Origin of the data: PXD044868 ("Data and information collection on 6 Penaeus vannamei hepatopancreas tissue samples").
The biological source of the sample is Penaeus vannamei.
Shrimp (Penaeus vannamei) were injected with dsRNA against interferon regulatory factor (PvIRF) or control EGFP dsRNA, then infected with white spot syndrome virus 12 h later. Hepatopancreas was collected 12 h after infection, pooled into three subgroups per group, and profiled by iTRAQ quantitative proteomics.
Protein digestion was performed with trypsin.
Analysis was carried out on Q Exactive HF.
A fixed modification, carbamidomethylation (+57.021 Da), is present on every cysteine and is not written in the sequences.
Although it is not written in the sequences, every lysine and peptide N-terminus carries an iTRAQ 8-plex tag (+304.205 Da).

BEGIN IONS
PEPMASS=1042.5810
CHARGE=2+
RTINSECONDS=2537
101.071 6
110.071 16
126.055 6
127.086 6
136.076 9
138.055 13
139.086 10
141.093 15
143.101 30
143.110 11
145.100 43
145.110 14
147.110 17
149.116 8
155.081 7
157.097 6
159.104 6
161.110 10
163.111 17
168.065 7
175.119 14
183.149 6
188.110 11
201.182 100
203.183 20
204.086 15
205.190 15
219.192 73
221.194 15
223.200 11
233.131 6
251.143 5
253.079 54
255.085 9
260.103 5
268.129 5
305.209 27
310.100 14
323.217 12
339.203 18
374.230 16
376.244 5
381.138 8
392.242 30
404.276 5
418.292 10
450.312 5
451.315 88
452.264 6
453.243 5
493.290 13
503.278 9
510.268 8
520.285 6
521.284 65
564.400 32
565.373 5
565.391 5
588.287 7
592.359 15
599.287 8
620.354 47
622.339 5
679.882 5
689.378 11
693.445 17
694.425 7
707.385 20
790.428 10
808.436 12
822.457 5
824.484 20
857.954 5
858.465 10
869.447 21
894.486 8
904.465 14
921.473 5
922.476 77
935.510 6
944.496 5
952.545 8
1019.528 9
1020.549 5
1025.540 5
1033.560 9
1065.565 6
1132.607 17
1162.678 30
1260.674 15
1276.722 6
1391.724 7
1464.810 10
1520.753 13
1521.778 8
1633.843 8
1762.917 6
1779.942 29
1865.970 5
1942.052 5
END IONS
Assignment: SEVSTNPLQMELK (99%)
Molecular formula: C76[13C]14H154N22[15N]2O29S; Calculated mass: 2083.1445 Da; Protein match: Fibronectin type-III domain-containing protein (C7M84_009145, A0A3R7PHX2); Protein positions: 1274-1286; Observed mass: 2083.147 Da; Peptide ends: one end was not made by the enzyme; Stretches of unproven order: none
Ion assignments: {"101.071": "imm. Q", "339.203": "int. PLQ", "392.242": "b1", "451.315": "y1", "453.243": "int. NPLQ", "493.290": "a2", "503.278": "b2-H2O", "521.284": "b2", "564.400": "y2", "592.359": "a3", "599.287": "int. PLQME", "620.354": "b3", "689.378": "y9++", "693.445": "y3", "707.385": "b4", "790.428": "b5-H2O", "808.436": "b5", "824.484": "y4", "894.486": "a6", "904.465": "b6-H2O", "922.476": "b6", "935.510": "y5-NH3", "952.545": "y5", "1019.528": "b7", "1033.560": "parent-H2O++", "1132.607": "b8", "1162.678": "y7", "1260.674": "b9", "1276.722": "y8", "1391.724": "b10", "1464.810": "y10", "1520.753": "b11", "1633.843": "b12"}